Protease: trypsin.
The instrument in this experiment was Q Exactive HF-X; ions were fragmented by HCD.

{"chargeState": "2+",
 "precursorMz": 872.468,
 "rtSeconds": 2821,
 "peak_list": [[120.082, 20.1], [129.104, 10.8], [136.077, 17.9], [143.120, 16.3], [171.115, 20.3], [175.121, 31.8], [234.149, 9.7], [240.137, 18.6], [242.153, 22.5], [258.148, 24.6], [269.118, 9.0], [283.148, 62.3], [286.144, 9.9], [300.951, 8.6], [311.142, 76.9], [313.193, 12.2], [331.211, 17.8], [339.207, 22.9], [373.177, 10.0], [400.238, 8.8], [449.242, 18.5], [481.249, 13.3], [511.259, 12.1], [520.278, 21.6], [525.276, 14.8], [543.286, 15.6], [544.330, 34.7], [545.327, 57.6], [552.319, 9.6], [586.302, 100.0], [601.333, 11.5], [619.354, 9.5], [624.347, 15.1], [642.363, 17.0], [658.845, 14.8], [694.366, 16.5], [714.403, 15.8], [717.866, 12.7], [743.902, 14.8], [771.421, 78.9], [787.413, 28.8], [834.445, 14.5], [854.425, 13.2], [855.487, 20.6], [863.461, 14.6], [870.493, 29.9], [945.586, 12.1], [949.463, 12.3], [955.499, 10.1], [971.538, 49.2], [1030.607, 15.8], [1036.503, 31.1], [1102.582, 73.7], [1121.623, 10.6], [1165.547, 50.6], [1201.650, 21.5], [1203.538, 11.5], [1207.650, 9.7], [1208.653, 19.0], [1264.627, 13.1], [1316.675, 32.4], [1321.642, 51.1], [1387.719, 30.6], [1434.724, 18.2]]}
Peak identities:
143.12,a2
171.12,b2
175.12,y1
240.14,b3-H2O
258.15,b3
286.14,VAD internal
339.21,b4-H2O
373.18,SVAD internal
525.28,b6-H2O
543.29,b6
586.30,y5
601.33,y11++
624.35,b7-H2O
642.36,b7
658.85,y12++
694.37,y13++
714.40,y6
743.90,y14++
771.42,y7
787.41,y15++
863.46,precursor-H2O++
870.49,y8
955.50,b10-H2O
971.54,y9
1102.58,y10
1201.65,y11
1316.68,y12
1387.72,y13
Plausible peptides:
* GISVADVMTVGKPGQER	secure, 99%
Formula: C73H126N22O25S
Theoretical neutral mass: 1742.8985 Da
Bonds covered: 12 of 16
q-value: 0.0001
Probably co-isolated: FYIGVESDSQVASQSK (2+, m/z 872.93): y2 234.15, b2 311.14, y4 449.24, b4 481.25, y5 520.28, y6 619.35, y8 834.45, y10 1036.50, y11 1165.55, y12 1264.63, y13 1321.64, y14 1434.72